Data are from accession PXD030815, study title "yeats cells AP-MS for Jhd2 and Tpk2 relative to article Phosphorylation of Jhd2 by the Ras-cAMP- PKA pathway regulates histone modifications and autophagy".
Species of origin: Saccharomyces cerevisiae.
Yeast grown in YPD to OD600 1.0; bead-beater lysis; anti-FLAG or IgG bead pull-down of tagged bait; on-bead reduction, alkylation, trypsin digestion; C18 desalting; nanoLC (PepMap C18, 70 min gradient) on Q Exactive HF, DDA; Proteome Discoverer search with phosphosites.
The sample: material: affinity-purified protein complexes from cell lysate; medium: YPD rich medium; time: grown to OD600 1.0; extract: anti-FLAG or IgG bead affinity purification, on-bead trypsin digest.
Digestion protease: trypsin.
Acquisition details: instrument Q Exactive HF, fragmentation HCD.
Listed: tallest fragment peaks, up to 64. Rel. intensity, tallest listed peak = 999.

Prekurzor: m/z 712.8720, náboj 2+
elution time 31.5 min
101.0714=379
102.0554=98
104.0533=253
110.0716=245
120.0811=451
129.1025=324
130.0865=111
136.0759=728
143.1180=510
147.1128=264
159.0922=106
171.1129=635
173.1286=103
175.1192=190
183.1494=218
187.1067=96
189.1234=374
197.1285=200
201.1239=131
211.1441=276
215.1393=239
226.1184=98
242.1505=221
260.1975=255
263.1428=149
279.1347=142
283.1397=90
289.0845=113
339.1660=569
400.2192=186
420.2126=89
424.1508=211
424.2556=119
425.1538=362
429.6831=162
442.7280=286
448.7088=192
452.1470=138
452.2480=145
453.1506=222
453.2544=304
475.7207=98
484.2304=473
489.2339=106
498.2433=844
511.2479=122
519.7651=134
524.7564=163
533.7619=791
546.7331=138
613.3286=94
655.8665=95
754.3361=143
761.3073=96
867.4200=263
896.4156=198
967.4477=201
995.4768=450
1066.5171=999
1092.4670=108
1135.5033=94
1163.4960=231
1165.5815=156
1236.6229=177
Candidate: VSISHDDLQAVAVA
Probability correct: 0.99
PTMs: none; Formula: C61H101N17O22; Error: -0.9 ppm; Share of listed intensity explained: 39%; Bond coverage: 8 of 13; Protein: Fatty acid synthase subunit alpha (FAS2, P19097); Position in protein: 1869-1882; Protein's organism: Saccharomyces cerevisiae; Termini: one end was not made by the enzyme
Peak labels:
- immonium Q, 101.0714
- immonium H, 110.0716
- y2-H2O, 171.1129
- b2, 187.1067
- y2, 189.1234
- y3-H2O, 242.1505
- b9-H2O++, 489.2339
- b9++, 498.2433
- y10-NH3++, 511.2479
- y10++, 519.7651
- b10-H2O++, 524.7564
- b10++, 533.7619
- b7, 754.3361
- b8, 867.4200
- b9, 995.4768
- b10, 1066.5171
- b11, 1165.5815
- b12, 1236.6229